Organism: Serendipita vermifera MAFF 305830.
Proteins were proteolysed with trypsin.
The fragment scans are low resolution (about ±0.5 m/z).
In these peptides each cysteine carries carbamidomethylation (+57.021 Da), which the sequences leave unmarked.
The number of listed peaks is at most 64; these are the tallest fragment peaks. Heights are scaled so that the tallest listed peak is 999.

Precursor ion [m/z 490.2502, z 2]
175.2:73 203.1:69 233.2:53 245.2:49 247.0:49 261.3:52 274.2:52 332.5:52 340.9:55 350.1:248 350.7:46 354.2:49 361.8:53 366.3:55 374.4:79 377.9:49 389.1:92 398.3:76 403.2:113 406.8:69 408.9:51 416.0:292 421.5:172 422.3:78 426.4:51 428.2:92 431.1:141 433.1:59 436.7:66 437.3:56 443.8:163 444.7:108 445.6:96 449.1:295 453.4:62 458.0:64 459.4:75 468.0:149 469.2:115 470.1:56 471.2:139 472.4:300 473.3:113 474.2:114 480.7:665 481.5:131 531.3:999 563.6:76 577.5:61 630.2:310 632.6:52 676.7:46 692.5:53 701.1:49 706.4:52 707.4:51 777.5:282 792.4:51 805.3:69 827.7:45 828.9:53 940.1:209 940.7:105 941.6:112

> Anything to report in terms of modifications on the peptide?
None.

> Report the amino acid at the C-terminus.
Arginine, i.e. R.

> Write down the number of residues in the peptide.
It contains 9 residues.

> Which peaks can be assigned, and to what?
203.1 [b(2)]; 274.2 [y(2)]; 350.1 [b(3)]; 389.1 [y(7)++]; 403.2 [y(3)]; 431.1 [b(4)-H2O]; 449.1 [b(4)]; 474.2 [y(4)]; 531.3 [y(5)]; 630.2 [y(6)]; 706.4 [b(7)]; 805.3 [b(8)]

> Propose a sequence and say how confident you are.
SDFVGAEVR
Confidence: 0.99